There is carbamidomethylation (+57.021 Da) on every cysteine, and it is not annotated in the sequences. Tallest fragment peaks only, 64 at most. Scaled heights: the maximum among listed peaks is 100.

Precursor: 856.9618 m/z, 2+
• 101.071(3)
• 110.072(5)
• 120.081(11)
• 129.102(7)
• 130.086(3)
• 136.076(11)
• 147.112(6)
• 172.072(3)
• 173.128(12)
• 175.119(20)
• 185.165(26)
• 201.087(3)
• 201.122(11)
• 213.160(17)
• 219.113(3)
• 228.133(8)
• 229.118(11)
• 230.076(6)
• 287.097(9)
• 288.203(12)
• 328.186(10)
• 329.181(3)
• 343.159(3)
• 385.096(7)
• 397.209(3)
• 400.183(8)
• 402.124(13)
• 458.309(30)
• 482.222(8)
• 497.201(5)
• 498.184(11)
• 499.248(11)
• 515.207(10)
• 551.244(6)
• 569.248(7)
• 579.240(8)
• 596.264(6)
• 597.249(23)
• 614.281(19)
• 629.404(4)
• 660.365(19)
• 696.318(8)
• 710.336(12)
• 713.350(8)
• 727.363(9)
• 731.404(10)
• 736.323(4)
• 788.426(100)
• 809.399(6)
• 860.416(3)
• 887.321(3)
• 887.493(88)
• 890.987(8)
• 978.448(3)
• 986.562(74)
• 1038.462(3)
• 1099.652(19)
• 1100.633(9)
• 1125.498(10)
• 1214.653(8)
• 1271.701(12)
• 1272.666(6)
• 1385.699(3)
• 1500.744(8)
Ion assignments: 788.43: y8+, 887.49: y9+, 986.56: y10+, 458.31: y4+, 185.17: a2+, 597.25: b6-NH3+, 175.12: y1+, 614.28: b6+, 1099.65: y11+, 660.37: y6+, 213.16: b2+, 402.12: DNGD internal, 710.34: b7-NH3+, 288.20: y2+, 1271.70: y13+, 201.12: LD-CO internal, 229.12: LD internal, 499.25: b5+, 731.40: y7+, 328.19: b3+, 727.36: b7+, 287.10: DNG internal, 400.18: LDNG internal, 1500.74: y15+, 228.13: VGA internal, 482.22: b5-NH3+, 596.26: b6-H2O+, 230.08: DN internal, 809.40: b8-NH3+, 172.07: NG internal, 343.16: LDN internal
Interpretation: VLDNGDIVVGASDGIIR
Estimated confidence: confident
Theoretical neutral mass: 1711.9105 Da; Precursor error: -0.8 ppm; Matched intensity: 75%; Protein match: Phospholipase A-2-activating protein (PLAA, Q9Y263); Location: 279-295; Neutral mass: 1711.909 Da; Stretches of unproven order: V1-L2, S12-D13, G14-I15

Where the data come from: Sample origin: Homo sapiens. Sample conditions: material: colorectal tissue, microdissected cells (FFPE); clinical group: adenoma. Spectra were acquired by HCD fragmentation.